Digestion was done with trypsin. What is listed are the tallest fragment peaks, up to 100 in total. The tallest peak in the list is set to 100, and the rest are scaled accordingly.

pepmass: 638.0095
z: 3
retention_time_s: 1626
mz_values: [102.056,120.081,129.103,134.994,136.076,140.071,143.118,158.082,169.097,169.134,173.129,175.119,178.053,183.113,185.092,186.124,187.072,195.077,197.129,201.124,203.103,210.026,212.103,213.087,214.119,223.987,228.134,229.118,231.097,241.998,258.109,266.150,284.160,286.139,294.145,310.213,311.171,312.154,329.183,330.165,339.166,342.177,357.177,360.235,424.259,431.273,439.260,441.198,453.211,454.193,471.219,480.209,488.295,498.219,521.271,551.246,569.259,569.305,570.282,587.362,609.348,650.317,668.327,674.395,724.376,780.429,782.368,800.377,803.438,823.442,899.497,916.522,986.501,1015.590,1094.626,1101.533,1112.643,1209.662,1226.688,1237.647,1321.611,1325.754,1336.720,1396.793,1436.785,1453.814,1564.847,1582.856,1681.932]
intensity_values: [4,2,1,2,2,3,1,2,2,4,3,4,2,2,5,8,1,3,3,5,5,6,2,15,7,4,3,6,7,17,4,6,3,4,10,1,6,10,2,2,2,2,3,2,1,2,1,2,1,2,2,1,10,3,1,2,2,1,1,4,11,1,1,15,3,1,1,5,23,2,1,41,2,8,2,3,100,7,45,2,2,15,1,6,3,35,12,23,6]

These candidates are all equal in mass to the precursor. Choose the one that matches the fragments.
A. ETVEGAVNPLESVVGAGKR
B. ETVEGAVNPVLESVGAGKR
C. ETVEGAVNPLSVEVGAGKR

B, peptide ETVEGAVNPVLESVGAGKR. Matched b and y ions by option: 16 for A, 19 for B and 16 for C.

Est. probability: 99%
Annotation: y1 175.119 | y3 360.235 | y4 431.273 | y5 488.295 | y6 587.362 | y7 674.395 | y8 803.438 | y9 916.522 | y10 1015.590 | y11 1112.643 | y12 1226.688 | y13 1325.754 | y14 1396.793 | y15 1453.814 | y16 1582.856 | y17 1681.932 | b2 231.097 | b3 330.165 | b8 800.377 | y9-NH3 899.497 | y11-H2O 1094.626 | y12-NH3 1209.662 | y15-NH3 1436.785 | y16-H2O 1564.847 | b2-H2O 213.087 | b3-H2O 312.154 | b4-H2O 441.198 | b5-H2O 498.219 | b6-H2O 569.259 | b7-H2O 668.327 | b8-H2O 782.368 | a1 102.056 | a2 203.103 | int(PV-CO) 169.134 | int(TV-CO) 173.129 | int(TV-H2O) 183.113 | int(GK) 186.124 | int(EG) 187.072 | int(PV) 197.129 | int(TV) 201.124 | int(NP) 212.103 | int(VN) 214.119 | int(GAV) 228.134 | int(VE) 229.118 | int(EGA) 258.109 | int(VEG) 286.139 | int(PVL) 310.213 | int(VNP) 311.171 | int(GAVN) 342.177 | int(VEGA) 357.177 | int(NPVL) 424.259